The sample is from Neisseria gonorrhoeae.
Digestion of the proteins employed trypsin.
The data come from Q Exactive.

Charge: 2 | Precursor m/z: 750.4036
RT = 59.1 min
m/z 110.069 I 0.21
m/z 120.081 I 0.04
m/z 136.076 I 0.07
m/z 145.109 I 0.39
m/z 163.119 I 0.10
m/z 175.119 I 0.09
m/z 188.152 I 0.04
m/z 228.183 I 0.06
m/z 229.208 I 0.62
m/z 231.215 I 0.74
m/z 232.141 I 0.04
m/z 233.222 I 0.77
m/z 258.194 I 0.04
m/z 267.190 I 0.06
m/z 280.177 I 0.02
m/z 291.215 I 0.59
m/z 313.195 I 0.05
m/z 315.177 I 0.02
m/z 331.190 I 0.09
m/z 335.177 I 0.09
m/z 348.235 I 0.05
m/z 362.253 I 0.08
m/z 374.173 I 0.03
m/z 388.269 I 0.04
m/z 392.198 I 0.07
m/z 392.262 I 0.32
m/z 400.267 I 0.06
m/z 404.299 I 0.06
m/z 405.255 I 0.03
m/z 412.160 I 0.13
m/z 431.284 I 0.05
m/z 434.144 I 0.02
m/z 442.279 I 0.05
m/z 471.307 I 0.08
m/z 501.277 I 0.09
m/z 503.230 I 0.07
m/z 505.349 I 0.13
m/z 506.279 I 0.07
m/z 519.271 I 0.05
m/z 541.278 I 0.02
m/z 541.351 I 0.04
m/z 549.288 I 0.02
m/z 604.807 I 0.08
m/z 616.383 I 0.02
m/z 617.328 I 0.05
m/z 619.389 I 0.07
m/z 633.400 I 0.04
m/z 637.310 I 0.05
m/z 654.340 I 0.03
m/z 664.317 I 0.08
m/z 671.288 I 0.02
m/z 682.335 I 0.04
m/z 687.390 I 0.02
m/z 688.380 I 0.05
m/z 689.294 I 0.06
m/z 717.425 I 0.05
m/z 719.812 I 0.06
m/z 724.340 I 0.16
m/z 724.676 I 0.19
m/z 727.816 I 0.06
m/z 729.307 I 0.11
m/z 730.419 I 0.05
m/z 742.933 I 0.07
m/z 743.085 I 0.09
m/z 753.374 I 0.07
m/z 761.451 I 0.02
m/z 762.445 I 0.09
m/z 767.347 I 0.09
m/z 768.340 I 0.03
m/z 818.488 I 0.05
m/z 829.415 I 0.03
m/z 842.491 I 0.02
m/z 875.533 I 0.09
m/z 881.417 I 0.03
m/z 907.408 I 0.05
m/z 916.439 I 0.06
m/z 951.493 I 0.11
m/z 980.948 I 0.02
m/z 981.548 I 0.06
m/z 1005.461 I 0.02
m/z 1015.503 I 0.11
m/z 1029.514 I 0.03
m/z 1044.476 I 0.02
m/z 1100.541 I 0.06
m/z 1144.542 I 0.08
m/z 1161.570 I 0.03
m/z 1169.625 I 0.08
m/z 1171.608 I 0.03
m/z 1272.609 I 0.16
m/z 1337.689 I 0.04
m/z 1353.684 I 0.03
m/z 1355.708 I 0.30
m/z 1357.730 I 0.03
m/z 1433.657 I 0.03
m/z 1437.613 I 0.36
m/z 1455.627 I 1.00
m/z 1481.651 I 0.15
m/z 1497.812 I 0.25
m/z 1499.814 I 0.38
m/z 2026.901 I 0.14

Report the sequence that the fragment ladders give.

Since the precursor at m/z 750.4036 has charge 2+, its neutral mass is 1498.793 Da.

With water plus a proton (19.018) as the starting point, the y ladder from the C-terminus reads:
y1 291.215: +272.197 = K(+144.10)
y2 392.262: +101.047 = T
y3 505.349: +113.087 = L/I
y4 619.389: +114.040 = N
y6 818.488: +199.099 = a gap, perhaps A + Q
y7 981.548: +163.060 = Y
y9 1169.625: +188.077 = a gap, perhaps G + M, or S + T
Interval from the last y ion to the full peptide (MH+): 330.17 = W with the terminal +144.10

b ions in order from the N-terminus, measured from a proton (1.007):
b1 331.190: +330.183 = W with the terminal +144.10
b3 519.271: +188.081 = a gap, perhaps G + M, or S + T
b4 682.335: +163.064 = Y
b5 753.374: +71.039 = A
b6 881.417: +128.043 = Q

These steps get as far as [iTRAQ4plex]-W[188.081]YAQNLTK[iTRAQ4plex], leaving the gaps open. L is written for L/I.

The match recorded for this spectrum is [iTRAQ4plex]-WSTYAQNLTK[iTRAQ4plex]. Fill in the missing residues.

- ST: calculated 188.080, observed 188.081
The whole peptide comes to 1498.802 Da, against 1498.793 measured.

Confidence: highly likely, 90%
Peak identities: 291.215: y1; 145.109: cleaved tag; 1499.814: p; 392.262: y2; 505.349: y3; 331.190: b1; 1169.625: y9; 664.317: b4-H2O; 136.076: imm Y; 619.389: y4; 753.374: b5; 981.548: y7; 818.488: y6; 730.419: y5-NH3; 519.271: b3; 682.335: b4; 881.417: b6; 654.340: a4